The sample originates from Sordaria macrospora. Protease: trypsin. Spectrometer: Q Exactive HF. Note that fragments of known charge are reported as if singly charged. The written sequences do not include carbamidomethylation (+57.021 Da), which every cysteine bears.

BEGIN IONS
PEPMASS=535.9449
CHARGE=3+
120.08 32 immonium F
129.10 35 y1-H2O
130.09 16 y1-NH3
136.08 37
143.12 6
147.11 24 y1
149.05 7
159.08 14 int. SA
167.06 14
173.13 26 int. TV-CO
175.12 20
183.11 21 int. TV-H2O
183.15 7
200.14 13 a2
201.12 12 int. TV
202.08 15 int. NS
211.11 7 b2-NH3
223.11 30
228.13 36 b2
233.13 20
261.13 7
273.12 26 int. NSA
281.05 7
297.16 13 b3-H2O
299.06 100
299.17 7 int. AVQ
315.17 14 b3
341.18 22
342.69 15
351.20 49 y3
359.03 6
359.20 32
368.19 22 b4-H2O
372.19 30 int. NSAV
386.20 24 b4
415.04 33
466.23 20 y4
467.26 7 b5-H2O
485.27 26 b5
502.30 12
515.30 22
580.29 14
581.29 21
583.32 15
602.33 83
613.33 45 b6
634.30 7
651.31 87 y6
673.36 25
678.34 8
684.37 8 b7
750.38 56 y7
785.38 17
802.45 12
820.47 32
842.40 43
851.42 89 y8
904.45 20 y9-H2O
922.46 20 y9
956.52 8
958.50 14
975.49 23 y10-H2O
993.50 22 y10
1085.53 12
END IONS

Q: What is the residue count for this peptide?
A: Residue count: 16.

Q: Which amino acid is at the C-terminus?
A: Residue: lysine (K).

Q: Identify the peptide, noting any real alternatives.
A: INSAVQAATVNADGFK
Match probability: 99%

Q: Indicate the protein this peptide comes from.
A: AMP-dependent synthetase/ligase domain-containing protein (SMACR_02381, A0A8S8ZQL4), residues 355 to 370.